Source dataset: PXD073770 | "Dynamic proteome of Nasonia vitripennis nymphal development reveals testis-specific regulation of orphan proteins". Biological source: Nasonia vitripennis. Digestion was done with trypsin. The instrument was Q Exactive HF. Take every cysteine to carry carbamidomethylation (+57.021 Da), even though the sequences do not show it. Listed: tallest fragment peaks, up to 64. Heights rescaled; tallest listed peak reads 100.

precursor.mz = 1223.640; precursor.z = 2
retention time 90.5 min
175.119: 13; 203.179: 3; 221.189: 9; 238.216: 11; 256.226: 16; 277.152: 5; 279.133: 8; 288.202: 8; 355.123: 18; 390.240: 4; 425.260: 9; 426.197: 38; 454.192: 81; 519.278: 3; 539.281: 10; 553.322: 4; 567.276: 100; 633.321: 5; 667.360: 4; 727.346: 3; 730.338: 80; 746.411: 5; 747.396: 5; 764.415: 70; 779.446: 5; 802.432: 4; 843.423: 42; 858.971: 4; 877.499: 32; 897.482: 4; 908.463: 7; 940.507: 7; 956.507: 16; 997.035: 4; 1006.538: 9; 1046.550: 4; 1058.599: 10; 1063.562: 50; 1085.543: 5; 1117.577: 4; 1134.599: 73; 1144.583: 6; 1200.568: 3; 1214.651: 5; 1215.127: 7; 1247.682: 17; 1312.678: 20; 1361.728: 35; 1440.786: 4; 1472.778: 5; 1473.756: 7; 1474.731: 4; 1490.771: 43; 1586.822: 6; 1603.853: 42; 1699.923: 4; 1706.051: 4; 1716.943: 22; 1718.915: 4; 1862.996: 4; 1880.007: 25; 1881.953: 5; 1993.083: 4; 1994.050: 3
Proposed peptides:
1) [-17.0265]-QQDVIYLLENIAGELPNQHLR - 99%
Modifications: cyclisation to pyroglutamate on the N-terminus
Chemical formula: C109H172N30O34
Matched intensity: 87%
Neutral mass: 2445.265 Da
Interpreted peaks: 175.12 = y1, 288.20 = y2, 425.26 = y3, 553.32 = y4, 667.36 = y5, 764.42 = y6, 877.50 = y7, 1006.54 = y8, 1063.56 = y9, 1134.60 = y10, 1247.68 = y11, 1361.73 = y12, 1490.77 = y13, 1603.85 = y14, 802.43 = y14++, 1716.94 = y15, 858.97 = y15++, 1880.01 = y16, 940.51 = y16++, 1993.08 = y17, 355.12 = b3, 454.19 = b4, 567.28 = b5, 730.34 = b6, 843.42 = b7, 956.51 = b8, 1085.54 = b9, 1312.68 = b11, 747.40 = y6-NH3, 1117.58 = y10-NH3, 1473.76 = y13-NH3, 1586.82 = y14-NH3, 1699.92 = y15-NH3, 426.20 = a4, 539.28 = a5, 1215.13 = p-NH3++, 277.15 = int(IY), 390.24 = int(IYL), 519.28 = int(YLLE)